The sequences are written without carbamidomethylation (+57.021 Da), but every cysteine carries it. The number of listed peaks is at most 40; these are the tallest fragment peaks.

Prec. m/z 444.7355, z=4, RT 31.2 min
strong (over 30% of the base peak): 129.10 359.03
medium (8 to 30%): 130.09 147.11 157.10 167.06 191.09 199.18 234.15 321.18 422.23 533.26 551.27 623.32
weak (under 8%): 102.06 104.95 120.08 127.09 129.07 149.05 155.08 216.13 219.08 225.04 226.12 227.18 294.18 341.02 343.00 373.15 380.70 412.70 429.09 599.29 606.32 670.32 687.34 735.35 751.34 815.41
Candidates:
  ILKGEKPGAM[Oxidation]PSETSSK [0.90]
Modified residues: oxidation on M10
Elemental formula: C75H130N20O27S
Calculated monoisotopic mass: 1774.9135 Da
Cleavages seen: 7 of 16
From protein: Oligopeptide ABC transporter, oligopeptide-binding protein (L490_3203, A0ABR4RC59)
Residues: 278-294
Ions assigned: y1-H2O+ at 129.10, a2+ at 199.18, y1+ at 147.11, y2+ at 234.15, y3+ at 321.18, y4+ at 422.23, y5+ at 551.27, y1-NH3+ at 130.09, y5-H2O+ at 533.26, int PGA at 226.12, y7+ at 735.35, b2+ at 227.18, y2-H2O+ at 216.13, imm E at 102.06, int PGAM[Oxidation] at 373.15, b16++ at 815.41

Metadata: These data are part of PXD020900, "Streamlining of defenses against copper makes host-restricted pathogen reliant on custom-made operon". The sample derives from Bordetella bronchiseptica. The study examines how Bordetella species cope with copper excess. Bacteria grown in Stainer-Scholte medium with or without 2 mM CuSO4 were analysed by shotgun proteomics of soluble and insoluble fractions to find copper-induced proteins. Experimental condition: material: cells; medium: Stainer-Scholte medium. Peptides were produced with trypsin as the protease. Instrument: Q Exactive.